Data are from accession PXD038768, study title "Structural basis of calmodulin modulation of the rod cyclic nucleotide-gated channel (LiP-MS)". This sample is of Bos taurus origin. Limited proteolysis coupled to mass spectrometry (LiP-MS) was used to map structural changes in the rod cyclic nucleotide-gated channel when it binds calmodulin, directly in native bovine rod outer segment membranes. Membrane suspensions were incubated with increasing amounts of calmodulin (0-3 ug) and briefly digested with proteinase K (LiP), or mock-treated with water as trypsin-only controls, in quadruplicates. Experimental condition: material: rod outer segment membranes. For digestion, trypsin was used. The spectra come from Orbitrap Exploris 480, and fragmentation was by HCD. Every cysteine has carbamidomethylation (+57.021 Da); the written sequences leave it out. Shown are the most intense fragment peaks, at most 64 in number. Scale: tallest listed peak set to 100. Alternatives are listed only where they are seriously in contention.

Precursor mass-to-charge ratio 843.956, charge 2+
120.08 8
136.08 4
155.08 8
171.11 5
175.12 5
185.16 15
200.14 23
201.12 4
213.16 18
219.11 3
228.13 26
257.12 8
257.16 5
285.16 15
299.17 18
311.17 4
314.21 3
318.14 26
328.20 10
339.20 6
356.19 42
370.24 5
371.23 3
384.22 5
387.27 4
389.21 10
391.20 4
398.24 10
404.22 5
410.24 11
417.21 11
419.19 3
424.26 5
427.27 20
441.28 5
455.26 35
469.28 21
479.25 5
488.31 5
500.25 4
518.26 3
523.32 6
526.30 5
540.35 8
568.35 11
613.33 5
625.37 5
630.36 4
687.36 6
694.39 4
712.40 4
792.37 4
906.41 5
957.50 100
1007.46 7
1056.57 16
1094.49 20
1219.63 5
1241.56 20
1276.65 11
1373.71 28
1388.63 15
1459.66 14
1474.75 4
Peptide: LVTPGYVPTEQDVLR
Conf.: 0.99
Modifications: none
Explained intensity: 38%
From protein: Guanine nucleotide-binding protein G(t) subunit alpha-1 (GNAT1, P04695)
Species: Bos taurus
Peak assignments:
m/z 175.12: y1
m/z 387.27: y3
m/z 630.36: y5
m/z 957.50: y8
m/z 479.25: y8^2
m/z 1056.57: y9
m/z 1219.63: y10
m/z 1276.65: y11
m/z 1373.71: y12
m/z 687.36: y12^2
m/z 1474.75: y13
m/z 213.16: b2
m/z 314.21: b3
m/z 370.24: y3-NH3
m/z 613.33: b6-H2O
m/z 712.40: b7-H2O
m/z 185.16: a2
m/z 318.14: int. PGY
m/z 417.21: int. PGYV
m/z 419.19: int. TPGY
m/z 136.08: imm Y
Further peaks fit a co-eluting peptide: NIAFFSTNCVEGTAR, 2+, precursor 843.90. Ions: b2 228.13, b3 299.17, y4 404.22, y7 792.37, y8 906.41, y9 1007.46, y10 1094.49, y11 1241.56, y12 1388.63, y13 1459.66